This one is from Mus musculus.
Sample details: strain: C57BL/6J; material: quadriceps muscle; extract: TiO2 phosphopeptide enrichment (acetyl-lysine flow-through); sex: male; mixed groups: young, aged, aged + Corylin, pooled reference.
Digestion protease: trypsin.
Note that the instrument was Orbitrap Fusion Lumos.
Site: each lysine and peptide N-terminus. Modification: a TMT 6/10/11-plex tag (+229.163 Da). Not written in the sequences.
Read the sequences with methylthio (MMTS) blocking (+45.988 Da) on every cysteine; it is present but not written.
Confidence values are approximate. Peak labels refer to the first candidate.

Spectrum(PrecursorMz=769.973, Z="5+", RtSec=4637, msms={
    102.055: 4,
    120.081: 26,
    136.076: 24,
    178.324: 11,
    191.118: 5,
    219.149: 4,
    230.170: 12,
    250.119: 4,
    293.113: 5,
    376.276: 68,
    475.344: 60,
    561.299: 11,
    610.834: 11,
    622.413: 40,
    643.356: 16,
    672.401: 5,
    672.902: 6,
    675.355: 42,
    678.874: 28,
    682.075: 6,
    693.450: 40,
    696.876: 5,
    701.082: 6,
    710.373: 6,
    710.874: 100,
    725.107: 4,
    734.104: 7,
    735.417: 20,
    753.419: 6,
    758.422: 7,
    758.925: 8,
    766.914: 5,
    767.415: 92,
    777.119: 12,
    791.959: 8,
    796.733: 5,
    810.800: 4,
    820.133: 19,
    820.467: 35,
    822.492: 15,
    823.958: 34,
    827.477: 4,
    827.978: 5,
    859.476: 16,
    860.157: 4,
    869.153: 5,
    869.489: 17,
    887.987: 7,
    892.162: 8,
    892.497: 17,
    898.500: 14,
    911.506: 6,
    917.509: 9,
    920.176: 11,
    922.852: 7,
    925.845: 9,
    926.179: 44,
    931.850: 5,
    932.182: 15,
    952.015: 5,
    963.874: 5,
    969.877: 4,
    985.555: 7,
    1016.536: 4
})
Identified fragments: 102.055 -> imm. E, 120.081 -> imm. F, 136.076 -> imm. Y, 230.170 -> cleaved tag, 293.113 -> internal YE, 376.276 -> y_1, 475.344 -> y_2, 561.299 -> b_5(2+), 610.834 -> b_6(2+), 622.413 -> y_3, 675.355 -> b_7(2+), 693.450 -> y_4, 710.874 -> b_8(2+), 767.415 -> b_9(2+), 822.492 -> y_5, 823.958 -> b_10(2+), 859.476 -> b_11(2+), 887.987 -> b_12(2+), 952.015 -> b_13(2+), 985.555 -> y_6, 1016.536 -> b_14(2+)
Leading candidate: M[Oxidation]KEEEVEALLAGQEDS[Phospho]NGCINYEAFVK (moderate); else M[Oxidation]KEEEVEALLAGQEDSNGCINY[Phospho]EAFVK (very weak)
From protein: Myosin light chain 1/3, skeletal muscle isoform (Myl1, P05977)